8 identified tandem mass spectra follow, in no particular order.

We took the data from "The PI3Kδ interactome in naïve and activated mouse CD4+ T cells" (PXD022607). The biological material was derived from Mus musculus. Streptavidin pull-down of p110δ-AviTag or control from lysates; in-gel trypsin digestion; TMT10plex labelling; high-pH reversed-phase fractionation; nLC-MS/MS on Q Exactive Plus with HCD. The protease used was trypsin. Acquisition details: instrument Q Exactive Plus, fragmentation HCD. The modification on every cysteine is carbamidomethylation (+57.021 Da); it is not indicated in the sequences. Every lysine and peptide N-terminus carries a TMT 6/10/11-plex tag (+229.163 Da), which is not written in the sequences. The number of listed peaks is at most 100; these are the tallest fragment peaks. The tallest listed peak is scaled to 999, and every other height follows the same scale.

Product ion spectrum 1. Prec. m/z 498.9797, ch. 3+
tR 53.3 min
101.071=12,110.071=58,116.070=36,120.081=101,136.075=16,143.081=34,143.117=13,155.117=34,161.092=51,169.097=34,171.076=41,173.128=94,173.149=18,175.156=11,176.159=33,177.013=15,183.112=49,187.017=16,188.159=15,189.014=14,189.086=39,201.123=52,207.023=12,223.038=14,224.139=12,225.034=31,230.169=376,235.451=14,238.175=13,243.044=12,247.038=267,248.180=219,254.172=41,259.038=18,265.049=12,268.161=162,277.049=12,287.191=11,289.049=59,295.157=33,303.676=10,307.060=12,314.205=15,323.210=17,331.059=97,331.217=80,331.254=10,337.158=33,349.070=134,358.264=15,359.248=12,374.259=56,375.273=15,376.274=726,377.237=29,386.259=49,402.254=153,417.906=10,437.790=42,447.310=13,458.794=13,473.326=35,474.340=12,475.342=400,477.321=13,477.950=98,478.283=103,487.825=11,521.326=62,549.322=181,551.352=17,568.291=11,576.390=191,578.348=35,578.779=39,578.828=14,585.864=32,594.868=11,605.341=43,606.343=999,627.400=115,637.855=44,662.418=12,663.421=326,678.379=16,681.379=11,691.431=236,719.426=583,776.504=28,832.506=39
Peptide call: TAFGIISTVK
Confidence in the match: almost certain, 99%
Marked peaks: 606.343 is b4 | 376.274 is y1 | 719.426 is b5 | 475.342 is y2 | 230.169 is cleaved tag | 663.421 is y4 | 691.431 is a5 | 576.390 is y3 | 549.322 is b3 | 402.254 is b2 | 120.081 is immonium F | 173.128 is int IS-CO | 331.217 is b1 | 521.326 is a3 | 374.259 is a2 | 201.123 is int IS | 161.092 is int ST-CO | 183.112 is int IS-H2O | 171.076 is int ST-H2O | 832.506 is b6 | 189.086 is int ST | 578.348 is a4 | 776.504 is y5 | 323.210 is y4-H2O²⁺ | 358.264 is y1-H2O | 314.205 is int IIS | 238.175 is y2²⁺ | 359.248 is y1-NH3

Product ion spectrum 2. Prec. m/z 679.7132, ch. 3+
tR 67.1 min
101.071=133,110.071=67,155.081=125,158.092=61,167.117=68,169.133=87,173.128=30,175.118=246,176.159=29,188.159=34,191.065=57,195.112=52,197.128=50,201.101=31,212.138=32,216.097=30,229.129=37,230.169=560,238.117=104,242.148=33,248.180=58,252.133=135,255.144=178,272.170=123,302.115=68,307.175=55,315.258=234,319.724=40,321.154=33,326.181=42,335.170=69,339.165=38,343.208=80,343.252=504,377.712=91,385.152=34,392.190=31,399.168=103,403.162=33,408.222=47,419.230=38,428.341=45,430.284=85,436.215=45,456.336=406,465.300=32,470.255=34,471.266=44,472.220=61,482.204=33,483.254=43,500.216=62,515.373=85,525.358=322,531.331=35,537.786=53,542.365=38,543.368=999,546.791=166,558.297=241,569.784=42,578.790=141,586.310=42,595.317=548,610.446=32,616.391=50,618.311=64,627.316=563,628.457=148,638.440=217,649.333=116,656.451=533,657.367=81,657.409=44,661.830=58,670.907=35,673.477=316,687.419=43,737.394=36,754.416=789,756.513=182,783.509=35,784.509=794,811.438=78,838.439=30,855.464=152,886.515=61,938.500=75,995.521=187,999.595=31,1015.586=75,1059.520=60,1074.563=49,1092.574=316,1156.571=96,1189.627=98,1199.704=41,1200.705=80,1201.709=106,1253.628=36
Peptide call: LLSLQPPGM[+15.9949]TPVSQAPR
Confidence in the match: almost certain, 99%
Marked peaks: 543.368 is b3 | 784.509 is b5 | 754.416 is y7 | 627.316 is y12²⁺ | 230.169 is cleaved tag | 595.317 is y12-CH4SO²⁺ | 656.451 is b4 | 343.252 is b1 | 456.336 is b2 | 525.358 is b3-H2O | 1092.574 is y11-CH4SO | 175.118 is y1 | 558.297 is y5 | 315.258 is a1 | 638.440 is b4-H2O | 995.521 is y10-CH4SO | 756.513 is a5 | 255.144 is y2-NH3 | 546.791 is y11-CH4SO²⁺ | 855.464 is y8 | 628.457 is a4 | 578.790 is y11²⁺ | 252.133 is int PPG | 101.071 is immonium Q | 155.081 is int PG | 272.170 is y2 | 399.168 is int PPGM[+15.9949] | 1189.627 is y12-CH4SO | 1156.571 is y11 | 377.712 is y7²⁺ | 169.133 is int PV-CO | 515.373 is a3 | 657.367 is y6 | 343.208 is y3 | 938.500 is y9-CH4SO | 167.117 is int PP-CO | 302.115 is int PGM[+15.9949] | 618.311 is y12-H2O²⁺ | 500.216 is int PPGM[+15.9949]T | 158.092 is y1-NH3 | 1059.520 is y10 | 195.112 is int PP | 197.128 is int PV | 428.341 is a2 | 471.266 is y4 | 483.254 is int PVSQA | 569.784 is y11-H2O²⁺ | 326.181 is y3-NH3 | 419.230 is y8-H2O²⁺ | 737.394 is y7-NH3 | 1253.628 is y12 | 403.162 is int PGM[+15.9949]T | 242.148 is int LQ | 838.439 is y8-NH3 | 216.097 is int SQ

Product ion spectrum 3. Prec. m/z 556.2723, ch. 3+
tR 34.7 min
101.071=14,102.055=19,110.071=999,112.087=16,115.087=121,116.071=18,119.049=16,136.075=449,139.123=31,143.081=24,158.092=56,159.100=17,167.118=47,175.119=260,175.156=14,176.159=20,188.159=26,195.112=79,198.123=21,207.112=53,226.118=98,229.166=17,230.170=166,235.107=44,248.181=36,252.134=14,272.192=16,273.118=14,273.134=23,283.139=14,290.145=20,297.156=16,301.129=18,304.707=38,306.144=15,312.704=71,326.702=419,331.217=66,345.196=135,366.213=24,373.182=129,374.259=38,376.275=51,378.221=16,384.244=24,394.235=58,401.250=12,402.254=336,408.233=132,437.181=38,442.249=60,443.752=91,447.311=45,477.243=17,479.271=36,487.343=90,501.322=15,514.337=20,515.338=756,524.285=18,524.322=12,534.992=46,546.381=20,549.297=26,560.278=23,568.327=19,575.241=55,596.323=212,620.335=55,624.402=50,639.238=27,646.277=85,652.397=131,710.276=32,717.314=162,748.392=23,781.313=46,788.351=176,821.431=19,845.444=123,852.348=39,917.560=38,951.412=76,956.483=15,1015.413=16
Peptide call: TALHYAAASDM[+15.9949]DR
Confidence in the match: almost certain, 99%
Marked peaks: 110.071 is immonium H | 515.338 is b3 | 136.075 is immonium Y | 326.702 is b4²⁺ | 402.254 is b2 | 175.119 is y1 | 788.351 is y8-CH4SO | 230.170 is cleaved tag | 717.314 is y7-CH4SO | 408.233 is b5²⁺ | 652.397 is b4 | 373.182 is y3-CH4SO | 115.087 is int AA-CO | 443.752 is b6²⁺ | 487.343 is a3 | 646.277 is y6-CH4SO | 951.412 is y9-CH4SO | 331.217 is b1 | 158.092 is y1-NH3 | 575.241 is y5-CH4SO | 207.112 is int YA-CO | 624.402 is a4 | 781.313 is y7 | 235.107 is int YA | 852.348 is y8 | 374.259 is a2 | 437.181 is y3 | 479.271 is b7²⁺ | 710.276 is y6 | 639.238 is y5 | 549.297 is b9-H2O²⁺ | 384.244 is b2-H2O | 143.081 is int AA | 273.134 is int HY-CO | 290.145 is y2 | 301.129 is int HY | 112.087 is immonium R-NH3 | 1015.413 is y9 | 306.144 is int YAA | 273.118 is y2-NH3

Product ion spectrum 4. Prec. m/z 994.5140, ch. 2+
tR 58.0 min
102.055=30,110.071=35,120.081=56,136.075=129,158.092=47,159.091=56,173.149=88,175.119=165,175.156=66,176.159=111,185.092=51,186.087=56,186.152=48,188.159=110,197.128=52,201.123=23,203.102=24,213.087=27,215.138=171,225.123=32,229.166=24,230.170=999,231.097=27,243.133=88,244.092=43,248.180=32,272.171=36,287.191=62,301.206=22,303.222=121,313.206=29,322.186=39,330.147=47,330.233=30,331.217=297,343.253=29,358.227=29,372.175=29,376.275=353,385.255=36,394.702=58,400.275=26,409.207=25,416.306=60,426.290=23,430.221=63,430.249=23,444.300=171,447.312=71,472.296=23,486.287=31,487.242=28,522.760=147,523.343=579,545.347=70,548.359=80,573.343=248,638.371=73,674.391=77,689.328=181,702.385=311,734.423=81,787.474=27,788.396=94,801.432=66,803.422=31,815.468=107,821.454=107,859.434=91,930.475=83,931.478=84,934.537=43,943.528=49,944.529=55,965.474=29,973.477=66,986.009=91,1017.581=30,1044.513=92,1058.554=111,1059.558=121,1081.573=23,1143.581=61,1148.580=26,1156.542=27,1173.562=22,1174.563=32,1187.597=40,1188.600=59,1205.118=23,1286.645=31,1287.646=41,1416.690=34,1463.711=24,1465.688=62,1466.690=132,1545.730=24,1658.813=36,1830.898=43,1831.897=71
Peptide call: TLEELQDEYDFK
Confidence in the match: almost certain, 99%
Marked peaks: 230.170 is cleaved tag | 523.343 is y2 | 376.275 is y1 | 702.385 is b4 | 331.217 is b1 | 573.343 is b3 | 444.300 is b2 | 136.075 is immonium Y | 1059.558 is b7 M+1 | 303.222 is a1 | 1058.554 is b7 | 815.468 is b5 | 986.009 is precursor-NH3²⁺ | 931.478 is y5 M+1 | 930.475 is y5 | 674.391 is a4 | 638.371 is y3 | 545.347 is a3 | 801.432 is y4 | 1465.688 is b10 | 416.306 is a2 | 1188.600 is b8 M+1 | 120.081 is immonium F | 944.529 is b6 M+1 | 943.528 is b6 | 1287.646 is y8 M+1 | 1187.597 is b8 | 1174.563 is y7 M+1 | 1286.645 is y8 | 102.055 is immonium E | 372.175 is int LEE | 787.474 is a5 | 1156.542 is y7-NH3 | 426.290 is b2-H2O | 1173.562 is y7

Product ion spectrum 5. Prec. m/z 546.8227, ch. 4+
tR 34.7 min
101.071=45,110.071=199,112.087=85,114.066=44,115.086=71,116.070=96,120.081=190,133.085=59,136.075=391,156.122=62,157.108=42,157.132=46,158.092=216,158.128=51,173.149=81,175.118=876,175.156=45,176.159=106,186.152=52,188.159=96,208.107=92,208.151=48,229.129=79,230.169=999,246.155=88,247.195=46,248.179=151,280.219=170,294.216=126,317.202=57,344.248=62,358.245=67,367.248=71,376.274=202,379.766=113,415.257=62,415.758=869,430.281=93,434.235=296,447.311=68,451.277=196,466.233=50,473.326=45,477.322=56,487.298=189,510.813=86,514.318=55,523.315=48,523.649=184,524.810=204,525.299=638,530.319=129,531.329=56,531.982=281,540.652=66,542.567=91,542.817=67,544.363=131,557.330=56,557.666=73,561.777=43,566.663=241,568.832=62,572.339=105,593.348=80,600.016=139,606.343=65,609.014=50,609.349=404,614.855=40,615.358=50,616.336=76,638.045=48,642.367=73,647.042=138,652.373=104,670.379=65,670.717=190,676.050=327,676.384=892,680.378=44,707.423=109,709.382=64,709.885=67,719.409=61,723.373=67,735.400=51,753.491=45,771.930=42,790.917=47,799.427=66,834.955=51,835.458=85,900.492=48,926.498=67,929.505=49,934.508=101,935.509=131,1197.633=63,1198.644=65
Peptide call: KQDAFYKEQLAR
Confidence in the match: almost certain, 99%
Marked peaks: 230.169 is cleaved tag | 175.118 is y1 | 415.758 is b3²⁺ | 609.349 is b9³⁺ | 136.075 is immonium Y | 566.663 is b8³⁺ | 158.092 is y1-NH3 | 524.810 is b5²⁺ | 451.277 is b4²⁺ | 120.081 is immonium F | 670.717 is b11³⁺ | 487.298 is y4 | 523.649 is b7³⁺ | 647.042 is b10³⁺ | 294.216 is b1²⁺ | 542.567 is precursor-NH3⁴⁺ | 246.155 is y2 | 112.087 is immonium R-NH3 | 229.129 is y2-NH3 | 616.336 is y5 | 642.367 is y8²⁺ | 542.817 is precursor-NH3⁴⁺ M+1 | 358.245 is b2²⁺ | 799.427 is y11²⁺ | 606.343 is b6²⁺ | 568.832 is y7²⁺ | 735.400 is y10²⁺ | 790.917 is y11-NH3²⁺ | 101.071 is immonium Q | 157.108 is y1-H2O

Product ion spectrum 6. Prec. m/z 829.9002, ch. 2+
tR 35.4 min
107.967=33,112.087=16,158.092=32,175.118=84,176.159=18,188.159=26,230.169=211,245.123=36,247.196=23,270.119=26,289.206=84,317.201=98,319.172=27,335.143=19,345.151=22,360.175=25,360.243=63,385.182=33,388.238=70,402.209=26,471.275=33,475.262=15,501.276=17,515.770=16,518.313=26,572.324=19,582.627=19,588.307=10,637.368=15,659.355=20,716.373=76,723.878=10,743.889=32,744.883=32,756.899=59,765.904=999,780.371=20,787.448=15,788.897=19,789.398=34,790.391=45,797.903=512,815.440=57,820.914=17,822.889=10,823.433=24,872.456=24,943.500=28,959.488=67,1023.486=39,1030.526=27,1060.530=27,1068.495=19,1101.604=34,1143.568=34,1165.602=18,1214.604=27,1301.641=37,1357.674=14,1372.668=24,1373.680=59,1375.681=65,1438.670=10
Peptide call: SAM[+15.9949]TSGVQSVM[+15.9949]GSR
Confidence in the match: highly likely, 90%
Marked peaks: 797.903 is precursor-CH4SO²⁺ | 230.169 is cleaved tag | 317.201 is b1 | 289.206 is a1 | 175.118 is y1 | 716.373 is b6-CH4SO | 388.238 is b2 | 959.488 is y10-CH4SO | 360.243 is a2 | 815.440 is b7-CH4SO | 1023.486 is y10 | 245.123 is y2-NH3 | 471.275 is b3-CH4SO | 158.092 is y1-NH3 | 943.500 is b8-CH4SO | 1030.526 is b9-CH4SO | 319.172 is y3 | 1060.530 is y11-CH4SO | 402.209 is y4-CH4SO | 872.456 is y9-CH4SO | 780.371 is b6 | 659.355 is b5-CH4SO | 572.324 is b4-CH4SO | 501.276 is y5-CH4SO | 112.087 is immonium R-NH3 | 588.307 is y6-CH4SO

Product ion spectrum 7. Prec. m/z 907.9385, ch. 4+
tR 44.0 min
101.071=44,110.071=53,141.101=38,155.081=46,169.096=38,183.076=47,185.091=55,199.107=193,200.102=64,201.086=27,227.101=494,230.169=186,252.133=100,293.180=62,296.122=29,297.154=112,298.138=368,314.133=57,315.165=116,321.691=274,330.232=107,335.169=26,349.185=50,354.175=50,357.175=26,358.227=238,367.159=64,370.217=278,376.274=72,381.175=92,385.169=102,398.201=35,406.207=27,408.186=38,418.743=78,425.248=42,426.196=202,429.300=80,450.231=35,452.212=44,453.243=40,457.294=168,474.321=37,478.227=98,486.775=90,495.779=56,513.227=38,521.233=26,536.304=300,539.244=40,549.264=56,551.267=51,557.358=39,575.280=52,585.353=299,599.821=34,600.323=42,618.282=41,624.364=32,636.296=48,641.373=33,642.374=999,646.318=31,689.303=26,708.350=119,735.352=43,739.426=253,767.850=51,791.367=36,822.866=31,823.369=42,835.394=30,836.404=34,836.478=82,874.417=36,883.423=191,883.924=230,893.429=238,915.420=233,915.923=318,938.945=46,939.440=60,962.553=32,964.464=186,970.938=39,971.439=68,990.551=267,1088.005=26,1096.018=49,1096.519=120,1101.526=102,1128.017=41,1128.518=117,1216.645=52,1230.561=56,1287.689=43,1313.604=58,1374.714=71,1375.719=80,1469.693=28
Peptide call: QVQGPPPGPEASPEAQPAQGVM[+15.9949]EHAGQGDCK
Confidence in the match: almost certain, 99%
Marked peaks: 642.374 is b4 | 227.101 is int PE | 298.138 is int PEA | 915.923 is y15²⁺ M+1 | 536.304 is y2 | 585.353 is b3 | 990.551 is b8 | 739.426 is b5 | 358.227 is b1 | 893.429 is y6 | 915.420 is y15²⁺ | 883.924 is y15-CH4SO²⁺ M+1 | 426.196 is int PEAQ | 199.107 is int PE-CO | 883.423 is y15-CH4SO²⁺ | 230.169 is cleaved tag | 964.464 is y7 | 457.294 is b2 | 1096.519 is y19-CH4SO²⁺ M+1 | 708.350 is y4 | 297.154 is int AQP | 330.232 is a1 | 385.169 is int PEAS | 1101.526 is y8 | 252.133 is int GPP | 478.227 is int PPGPE | 381.175 is int PGPE | 836.478 is b6 | 1375.719 is b12 M+1 | 429.300 is a2 | 376.274 is y1 | 1374.714 is b12 | 971.439 is y16-NH3²⁺ M+1 | 200.102 is int AQ | 1313.604 is y10-CH4SO | 314.133 is int SPE | 549.264 is int PPGPEA | 1230.561 is y9 | 185.091 is int SP | 110.071 is immonium H | 1216.645 is b10 | 575.280 is int PPPGPE | 551.267 is y8²⁺ | 349.185 is int GPPP | 354.175 is int PAQG | 1096.018 is y19-CH4SO²⁺ | 183.076 is int EA-H2O | 155.081 is int GP | 452.212 is int PGPEA | 101.071 is immonium Q | 1287.689 is b11 | 823.369 is y13-NH3²⁺ M+1 | 1128.017 is y19²⁺ | 453.243 is int PAQGV | 539.244 is int PGPEAS | 970.938 is y16-NH3²⁺ | 557.358 is a3 | 141.101 is int PA-CO | 169.096 is int PA | 836.404 is y5 | 962.553 is a8 | 624.364 is b4-H2O | 822.866 is y13-NH3²⁺ | 296.122 is int SPE-H2O | 1469.693 is y12-CH4SO | 201.086 is int EA | 689.303 is y10²⁺

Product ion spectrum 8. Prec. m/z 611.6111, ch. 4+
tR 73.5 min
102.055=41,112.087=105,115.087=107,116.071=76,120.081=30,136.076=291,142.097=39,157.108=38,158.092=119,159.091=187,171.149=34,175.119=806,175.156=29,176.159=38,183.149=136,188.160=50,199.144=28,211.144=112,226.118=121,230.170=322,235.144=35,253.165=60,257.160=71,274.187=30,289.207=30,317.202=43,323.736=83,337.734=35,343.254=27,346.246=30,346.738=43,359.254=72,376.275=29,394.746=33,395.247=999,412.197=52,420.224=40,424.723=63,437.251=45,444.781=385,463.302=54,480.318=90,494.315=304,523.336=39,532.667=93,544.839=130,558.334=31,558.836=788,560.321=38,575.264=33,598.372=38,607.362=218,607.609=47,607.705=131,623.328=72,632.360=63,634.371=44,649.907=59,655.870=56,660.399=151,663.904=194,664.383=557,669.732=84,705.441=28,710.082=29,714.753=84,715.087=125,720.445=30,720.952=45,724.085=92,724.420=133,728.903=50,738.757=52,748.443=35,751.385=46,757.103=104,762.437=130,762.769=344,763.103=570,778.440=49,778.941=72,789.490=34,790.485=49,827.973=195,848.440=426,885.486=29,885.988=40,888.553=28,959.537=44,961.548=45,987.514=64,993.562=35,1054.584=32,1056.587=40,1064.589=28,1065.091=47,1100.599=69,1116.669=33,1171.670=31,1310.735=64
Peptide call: SKDVVEPLLRPQWYVR
Confidence in the match: almost certain, 99%
Marked peaks: 395.247 is b3²⁺ | 175.119 is y1 | 558.836 is b6²⁺ | 664.383 is y10²⁺ | 848.440 is y6 | 444.781 is b4²⁺ | 230.170 is cleaved tag | 494.315 is b5²⁺ | 136.076 is immonium Y | 607.362 is b7²⁺ | 827.973 is y13²⁺ | 663.904 is b8²⁺ | 159.091 is immonium W | 183.149 is int PL-CO | 724.420 is b14³⁺ M+1 | 607.705 is b12³⁺ | 226.118 is int PQ | 158.092 is y1-NH3 | 211.144 is int PL | 112.087 is immonium R-NH3 | 757.103 is b15³⁺ | 532.667 is b10³⁺ | 724.085 is b14³⁺ | 669.732 is b13³⁺ | 778.941 is y12²⁺ M+1 | 623.328 is y4 | 257.160 is y2-NH3 | 1100.599 is y8-NH3 | 1310.735 is y10-NH3 | 987.514 is y7-NH3 | 424.723 is y6²⁺ | 655.870 is y10-NH3²⁺ | 412.197 is int PQW | 728.903 is y11²⁺ | 778.440 is y12²⁺ | 751.385 is y5 | 437.251 is y3 | 720.952 is b9²⁺ M+1 | 317.202 is b1 | 102.055 is immonium E | 420.224 is y3-NH3 | 885.988 is y14²⁺ M+1 | 157.108 is y1-H2O | 337.734 is b2²⁺ | 171.149 is int VV-CO | 789.490 is b3 | 575.264 is int PQWY | 1116.669 is b6 | 274.187 is y2 | 289.207 is a1 | 720.445 is b9²⁺ | 885.486 is y14²⁺ | 888.553 is b4 | 705.441 is int PLLRPQ | 199.144 is int VV